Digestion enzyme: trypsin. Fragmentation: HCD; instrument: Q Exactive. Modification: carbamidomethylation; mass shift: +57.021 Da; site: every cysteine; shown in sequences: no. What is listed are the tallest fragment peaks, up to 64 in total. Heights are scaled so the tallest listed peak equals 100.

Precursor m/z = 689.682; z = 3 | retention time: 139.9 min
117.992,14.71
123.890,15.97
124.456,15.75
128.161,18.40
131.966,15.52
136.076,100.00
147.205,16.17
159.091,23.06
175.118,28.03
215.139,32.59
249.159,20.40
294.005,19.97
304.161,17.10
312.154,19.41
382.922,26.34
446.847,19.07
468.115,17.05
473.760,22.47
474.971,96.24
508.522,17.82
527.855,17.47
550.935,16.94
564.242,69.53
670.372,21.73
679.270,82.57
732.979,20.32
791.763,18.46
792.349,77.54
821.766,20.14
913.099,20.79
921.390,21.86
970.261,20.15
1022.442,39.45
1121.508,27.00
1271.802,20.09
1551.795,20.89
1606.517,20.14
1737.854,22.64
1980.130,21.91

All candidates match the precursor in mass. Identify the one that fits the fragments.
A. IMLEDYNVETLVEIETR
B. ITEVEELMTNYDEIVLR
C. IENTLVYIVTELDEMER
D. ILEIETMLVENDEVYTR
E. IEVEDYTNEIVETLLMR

Choice C, IENTLVYIVTELDEMER. The number of matched b and y ions is 1 for A, 2 for B, 9 for C, 1 for D and 1 for E.

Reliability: almost certain, 99%
What each peak is:
136.076	imm(Y)
175.118	y1
215.139	a2
304.161	y2
564.242	y4
670.372	b6
679.270	y5
792.349	y6
921.390	y7
1022.442	y8
1121.508	y9